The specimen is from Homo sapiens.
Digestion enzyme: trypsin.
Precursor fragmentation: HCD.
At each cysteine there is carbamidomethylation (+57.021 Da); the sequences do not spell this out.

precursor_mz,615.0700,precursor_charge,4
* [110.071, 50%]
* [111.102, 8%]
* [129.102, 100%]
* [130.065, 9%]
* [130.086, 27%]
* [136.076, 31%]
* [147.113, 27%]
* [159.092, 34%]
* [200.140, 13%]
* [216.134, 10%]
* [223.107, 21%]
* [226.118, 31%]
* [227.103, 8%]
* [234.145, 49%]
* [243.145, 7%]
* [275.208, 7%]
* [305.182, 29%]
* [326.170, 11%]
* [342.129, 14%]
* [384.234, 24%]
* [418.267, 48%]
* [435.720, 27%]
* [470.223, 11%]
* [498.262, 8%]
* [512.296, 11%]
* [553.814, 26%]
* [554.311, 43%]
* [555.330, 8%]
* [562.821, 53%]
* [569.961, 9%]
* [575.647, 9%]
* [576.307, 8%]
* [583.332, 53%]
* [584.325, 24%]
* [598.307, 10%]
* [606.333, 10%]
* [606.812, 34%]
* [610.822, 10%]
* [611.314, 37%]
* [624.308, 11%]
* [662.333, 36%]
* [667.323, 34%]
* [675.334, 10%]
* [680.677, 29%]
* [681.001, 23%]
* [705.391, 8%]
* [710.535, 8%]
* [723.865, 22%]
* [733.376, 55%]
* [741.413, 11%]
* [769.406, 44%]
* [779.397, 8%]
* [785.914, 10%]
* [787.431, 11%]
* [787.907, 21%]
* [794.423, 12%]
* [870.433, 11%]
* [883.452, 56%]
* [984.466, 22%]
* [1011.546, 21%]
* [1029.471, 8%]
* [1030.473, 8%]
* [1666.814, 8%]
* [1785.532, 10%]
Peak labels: y1 at 147.113 | y2 at 234.145 | y3 at 305.182 | y4 at 418.267 | y6 at 662.333 | y7 at 733.376 | y8 at 870.433 | y8++ at 435.720 | y9 at 984.466 | y12++ at 667.323 | y13++ at 723.865 | y14++ at 787.907 | b3 at 384.234 | b4 at 512.296 | b5 at 583.332 | b6 at 769.406 | b7 at 883.452 | b8 at 1011.546 | b9++ at 562.821 | b10++ at 606.333 | b13++ at 794.423 | b17+++ at 680.677 | y1-H2O at 129.102 | y1-NH3 at 130.086 | y2-H2O at 216.134 | y14-NH3++ at 779.397 | b9-H2O++ at 553.814 | b9-NH3++ at 554.311 | b13-NH3++ at 785.914 | a2 at 200.140 | a6 at 741.413 | prec-NH3++++ at 610.822 | int NK at 243.145 | immonium H at 110.071 | immonium Y at 136.076 | immonium W at 159.092
Assignment: NLRQAWNKLSYVNHAEDLASK
Confidence: 0.99
Close rivals: none found
Modifications: none; Molecular formula: C108H169N33O33; Monoisotopic mass: 2456.2561 Da; Mass error: -2.1 ppm; Explained intensity: 74%; Protein match: Cyclin-dependent kinase 14 (CDK14, O94921); Protein's organism: Homo sapiens; Neutral mass: 2456.251 Da